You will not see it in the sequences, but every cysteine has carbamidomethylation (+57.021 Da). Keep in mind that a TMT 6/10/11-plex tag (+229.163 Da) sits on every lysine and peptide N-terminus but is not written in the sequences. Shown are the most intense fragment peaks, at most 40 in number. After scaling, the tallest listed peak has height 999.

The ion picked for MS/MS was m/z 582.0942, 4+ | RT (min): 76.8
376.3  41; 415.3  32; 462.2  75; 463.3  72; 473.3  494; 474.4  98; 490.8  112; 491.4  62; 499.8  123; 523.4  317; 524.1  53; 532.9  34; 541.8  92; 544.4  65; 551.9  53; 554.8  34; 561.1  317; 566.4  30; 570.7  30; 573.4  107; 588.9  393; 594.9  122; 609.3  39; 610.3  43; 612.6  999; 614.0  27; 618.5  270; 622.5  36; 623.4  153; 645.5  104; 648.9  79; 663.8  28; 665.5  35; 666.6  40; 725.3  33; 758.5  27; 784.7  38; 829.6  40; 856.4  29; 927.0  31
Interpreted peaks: [(376.3, "y(1) +K"), (473.3, "y(2) +P"), (544.4, "y(3) +A"), (645.5, "y(4) +T"), (758.5, "y(5) +I"), (829.6, "y(6) +A"), (415.3, "y(6)++"), (499.8, "b(9)+++"), (523.4, "b(10)+++ +A"), (561.1, "b(11)+++ +I"), (594.9, "b(12)+++ +T"), (927.0, "b(13)++ +A"), (618.5, "b(13)+++"), (623.4, "y(10)-H2O++"), (474.4, "y(2) M+1")]
Peptide matches:
1) DKEACAHLLAITAPK [0.99]
Mods: only the fixed ones; Chemical formula: C95[13C]12H180N23[15N]3O28S; Monoisotopic mass: 2324.3495 Da; Precursor error: -0.8 ppm; Bond coverage: 6 of 14; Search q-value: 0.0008; Protein: Sperm-associated antigen 1 (SPAG1, Q07617); Position in protein: 821-835; Organism: Homo sapiens; Order taken from the database: D1-L9

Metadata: Source organism: Homo sapiens. Conditions of this sample: fraction: 18. Digestion protease: trypsin. The peptide ions were fragmented by CID; the mass spectrometer was Orbitrap Fusion Lumos. Expect fragment mass errors of up to 0.5 m/z.